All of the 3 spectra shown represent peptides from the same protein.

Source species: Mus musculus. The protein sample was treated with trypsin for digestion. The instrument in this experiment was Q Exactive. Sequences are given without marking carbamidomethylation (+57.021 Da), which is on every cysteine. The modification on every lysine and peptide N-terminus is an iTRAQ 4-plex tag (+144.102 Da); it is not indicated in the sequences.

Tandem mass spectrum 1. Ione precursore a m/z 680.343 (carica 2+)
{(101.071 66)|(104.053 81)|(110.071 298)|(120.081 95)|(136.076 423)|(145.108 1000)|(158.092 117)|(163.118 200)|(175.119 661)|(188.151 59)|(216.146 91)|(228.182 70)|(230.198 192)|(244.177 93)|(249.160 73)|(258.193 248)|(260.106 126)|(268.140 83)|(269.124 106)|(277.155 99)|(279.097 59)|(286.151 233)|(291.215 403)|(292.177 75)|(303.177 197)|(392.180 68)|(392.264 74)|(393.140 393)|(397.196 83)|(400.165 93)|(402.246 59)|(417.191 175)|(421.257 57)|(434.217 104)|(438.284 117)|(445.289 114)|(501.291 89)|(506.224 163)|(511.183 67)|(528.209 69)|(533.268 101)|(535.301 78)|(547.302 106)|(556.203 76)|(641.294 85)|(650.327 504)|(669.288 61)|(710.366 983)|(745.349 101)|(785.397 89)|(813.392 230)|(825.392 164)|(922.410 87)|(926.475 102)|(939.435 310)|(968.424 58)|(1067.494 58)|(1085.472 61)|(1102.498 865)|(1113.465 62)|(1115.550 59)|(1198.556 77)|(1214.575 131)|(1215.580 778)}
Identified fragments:
m/z 175.119: y1 +R
m/z 303.177: y2 +Q
m/z 434.217: y3 +M
m/z 547.302: y4 +L
m/z 710.366: y5 +Y
m/z 825.392: y6 +D
m/z 939.435: y7 +N
m/z 1102.498: y8 +Y
m/z 258.193: b1 +I
m/z 421.257: b2 +Y
m/z 535.301: b3 +N
m/z 650.327: b4 +D
m/z 813.392: b5 +Y
m/z 926.475: b6 +L
m/z 158.092: y1-NH3
m/z 286.151: y2-NH3
m/z 417.191: y3-NH3
m/z 922.410: y7-NH3
m/z 1085.472: y8-NH3
m/z 230.198: a1
m/z 785.397: a5
m/z 249.160: internal-YL-CO
m/z 260.106: internal-MQ
m/z 277.155: internal-YL
m/z 279.097: internal-DY
m/z 392.180: internal-DYL
m/z 393.140: internal-YND
m/z 506.224: internal-NDYL
m/z 556.203: internal-YNDY
m/z 101.071: imm. Q
m/z 104.053: imm. M
m/z 136.076: imm. Y
m/z 145.108: intact tag
Suggested sequence: IYNDYLMQR
Confidence: 99%

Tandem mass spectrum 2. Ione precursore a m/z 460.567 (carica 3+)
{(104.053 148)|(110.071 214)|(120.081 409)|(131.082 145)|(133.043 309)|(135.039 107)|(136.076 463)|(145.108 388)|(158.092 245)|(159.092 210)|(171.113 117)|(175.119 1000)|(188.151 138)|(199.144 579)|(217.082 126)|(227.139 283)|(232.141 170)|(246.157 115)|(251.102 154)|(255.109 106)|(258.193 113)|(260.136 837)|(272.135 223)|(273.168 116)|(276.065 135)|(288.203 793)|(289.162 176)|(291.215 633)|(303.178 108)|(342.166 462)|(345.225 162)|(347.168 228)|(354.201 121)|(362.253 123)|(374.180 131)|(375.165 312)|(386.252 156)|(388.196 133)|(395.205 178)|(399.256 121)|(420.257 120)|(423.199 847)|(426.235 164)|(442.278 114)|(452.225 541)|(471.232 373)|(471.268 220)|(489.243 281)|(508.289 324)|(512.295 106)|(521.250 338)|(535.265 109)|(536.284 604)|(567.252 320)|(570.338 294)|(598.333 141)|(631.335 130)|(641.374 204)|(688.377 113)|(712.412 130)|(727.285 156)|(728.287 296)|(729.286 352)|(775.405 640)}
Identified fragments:
m/z 175.119: y1 +R
m/z 521.250: y4 +MNT
m/z 273.168: b1 +Q
m/z 386.252: b2 +L
m/z 631.335: b4 +MN
m/z 158.092: y1-NH3
m/z 423.199: y7-H2O++
m/z 104.053: imm. M
m/z 145.108: intact tag
Suggested sequence: QLMNEVMNTR
Confidence: 95%

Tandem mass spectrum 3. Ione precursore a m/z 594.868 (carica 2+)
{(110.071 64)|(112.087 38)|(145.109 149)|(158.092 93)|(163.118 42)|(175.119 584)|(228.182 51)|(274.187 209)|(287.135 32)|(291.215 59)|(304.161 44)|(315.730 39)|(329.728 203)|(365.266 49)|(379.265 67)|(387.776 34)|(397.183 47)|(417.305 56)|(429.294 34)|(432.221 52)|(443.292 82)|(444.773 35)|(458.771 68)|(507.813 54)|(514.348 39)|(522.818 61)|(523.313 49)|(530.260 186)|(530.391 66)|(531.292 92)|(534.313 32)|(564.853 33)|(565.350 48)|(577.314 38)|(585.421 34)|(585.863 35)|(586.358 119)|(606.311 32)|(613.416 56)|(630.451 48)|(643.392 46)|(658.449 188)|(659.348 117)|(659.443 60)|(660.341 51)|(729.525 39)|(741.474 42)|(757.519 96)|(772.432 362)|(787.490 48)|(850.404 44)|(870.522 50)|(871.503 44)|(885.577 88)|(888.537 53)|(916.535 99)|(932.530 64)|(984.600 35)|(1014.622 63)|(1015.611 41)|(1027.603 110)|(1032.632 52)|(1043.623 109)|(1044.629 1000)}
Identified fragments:
m/z 175.119: y1 +R
m/z 304.161: y2 +E
m/z 432.221: y3 +Q
m/z 531.292: y4 +V
m/z 659.348: y5 +Q
m/z 772.432: y6 +L
m/z 417.305: b1 +K
m/z 530.391: b2 +L
m/z 658.449: b3 +Q
m/z 757.519: b4 +V
m/z 379.265: b4++
m/z 885.577: b5 +Q
m/z 443.292: b5++
m/z 1014.622: b6 +E
m/z 507.813: b6++
m/z 158.092: y1-NH3
m/z 287.135: y2-NH3
m/z 630.451: a3
m/z 729.525: a4
m/z 585.863: p-H2O++
m/z 586.358: p-NH3++
m/z 112.087: imm. R-NH3
m/z 145.109: intact tag
Suggested sequence: KLQVQER
Confidence: 99%

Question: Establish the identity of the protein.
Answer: Cilia- and flagella-associated protein 53 (Cfap53, Q9D439).

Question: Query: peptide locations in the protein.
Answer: IYNDYLMQR (341-349), QLMNEVMNTR (388-397), KLQVQER (398-404).

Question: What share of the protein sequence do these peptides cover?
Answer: The peptides include 26 of the 514 residues of the protein (5%).